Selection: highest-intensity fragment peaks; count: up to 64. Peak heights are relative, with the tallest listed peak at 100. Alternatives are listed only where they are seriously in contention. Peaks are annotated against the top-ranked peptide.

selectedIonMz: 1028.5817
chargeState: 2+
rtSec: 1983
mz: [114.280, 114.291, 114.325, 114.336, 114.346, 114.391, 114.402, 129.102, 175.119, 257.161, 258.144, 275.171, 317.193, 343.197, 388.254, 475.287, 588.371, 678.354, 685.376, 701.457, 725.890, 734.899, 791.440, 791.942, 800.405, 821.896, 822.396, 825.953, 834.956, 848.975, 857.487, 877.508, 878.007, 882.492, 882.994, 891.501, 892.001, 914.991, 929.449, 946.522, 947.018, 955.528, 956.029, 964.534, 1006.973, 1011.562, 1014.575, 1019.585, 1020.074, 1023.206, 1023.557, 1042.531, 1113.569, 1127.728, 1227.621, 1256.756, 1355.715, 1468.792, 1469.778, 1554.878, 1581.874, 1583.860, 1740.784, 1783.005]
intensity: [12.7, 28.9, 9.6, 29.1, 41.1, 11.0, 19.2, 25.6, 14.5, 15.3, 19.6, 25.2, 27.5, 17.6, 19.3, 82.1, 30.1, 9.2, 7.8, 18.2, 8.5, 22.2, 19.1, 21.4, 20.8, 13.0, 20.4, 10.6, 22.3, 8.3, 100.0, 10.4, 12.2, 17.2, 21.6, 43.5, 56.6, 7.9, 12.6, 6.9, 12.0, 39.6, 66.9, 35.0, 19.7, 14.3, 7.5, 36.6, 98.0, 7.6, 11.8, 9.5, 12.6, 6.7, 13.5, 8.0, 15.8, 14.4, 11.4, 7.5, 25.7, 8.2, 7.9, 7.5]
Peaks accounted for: y2+ = 275.171, y3+ = 388.254, y4+ = 475.287, y5+ = 588.371, y6+ = 701.457, y11+ = 1256.756, y14++ = 857.487, y15++ = 914.991, y16++ = 964.534, b3+ = 343.197, b5+ = 685.376, b6+ = 800.405, b7+ = 929.449, b8+ = 1042.531, b9+ = 1113.569, b10+ = 1227.621, b11+ = 1355.715, b11++ = 678.354, b12+ = 1468.792, b12++ = 734.899, b13+ = 1581.874, b13++ = 791.440, b14++ = 834.956, b15++ = 891.501, b16++ = 955.528, y1-H2O+ = 129.102, y2-H2O+ = 257.161, y2-NH3+ = 258.144, y14-NH3++ = 848.975, y16-NH3++ = 956.029, b12-H2O++ = 725.890, b14-H2O++ = 825.953, b15-H2O++ = 882.492, b15-NH3++ = 882.994, b16-H2O++ = 946.522, b16-NH3++ = 947.018, prec-H2O++ = 1019.585, prec-NH3++ = 1020.074, b13++ 13C = 791.942, b15++ 13C = 892.001
Match: KVDWRDELANKLISIQK - 99%
Mods: none
Chemical formula: C92H154N26O27
Calculated monoisotopic mass: 2055.1477 Da
Precursor error: +0.6 ppm
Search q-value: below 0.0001
Protein's organism: Akkermansia muciniphila
Residues whose order the peaks leave open: W4-R5

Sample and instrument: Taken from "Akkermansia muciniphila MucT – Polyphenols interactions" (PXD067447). organism=Akkermansia muciniphila ATCC BAA-835. Experimental condition: strain: MucT (ATCC BAA-835); material: cells; medium: basal medium; treatment: vehicle control; time: 21 h. Cleavage enzyme: trypsin. The mass spectrometer used was Orbitrap Exploris 480, with HCD as the fragmentation method.